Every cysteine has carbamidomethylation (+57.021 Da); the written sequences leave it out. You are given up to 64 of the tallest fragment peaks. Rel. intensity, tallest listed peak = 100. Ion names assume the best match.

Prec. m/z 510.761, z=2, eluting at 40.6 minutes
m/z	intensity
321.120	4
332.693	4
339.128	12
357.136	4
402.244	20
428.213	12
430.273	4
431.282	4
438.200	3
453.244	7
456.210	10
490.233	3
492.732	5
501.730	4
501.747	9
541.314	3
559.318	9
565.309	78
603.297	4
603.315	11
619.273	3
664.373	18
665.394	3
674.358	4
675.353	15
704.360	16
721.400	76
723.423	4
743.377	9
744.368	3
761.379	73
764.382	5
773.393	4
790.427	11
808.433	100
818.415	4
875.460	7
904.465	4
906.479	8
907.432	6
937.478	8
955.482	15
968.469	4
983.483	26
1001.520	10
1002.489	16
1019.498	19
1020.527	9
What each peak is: y(3) at 402.244; y(4) at 565.309; y(5) at 664.373; y(5)(2+) at 332.693; y(6) at 721.400; y(7) at 808.433; y(8)(2+) at 453.244; b(4) at 357.136; b(5) at 456.210; b(6) at 619.273; y(7)-H2O at 790.427; b(4)-H2O at 339.128; b(5)-H2O at 438.200; a(5) at 428.213
Likeliest peptide: DPSGVYLNR
Posterior probability: 0.99
Formula: C44H69N13O15
Matched intensity: 52%
Backbone bonds with an ion: 6 of 8
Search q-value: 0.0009
Observed mass: 1019.507 Da

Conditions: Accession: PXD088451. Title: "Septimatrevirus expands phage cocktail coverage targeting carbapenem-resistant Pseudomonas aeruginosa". Peptides were produced with trypsin as the protease. Analysis was carried out on timsTOF HT.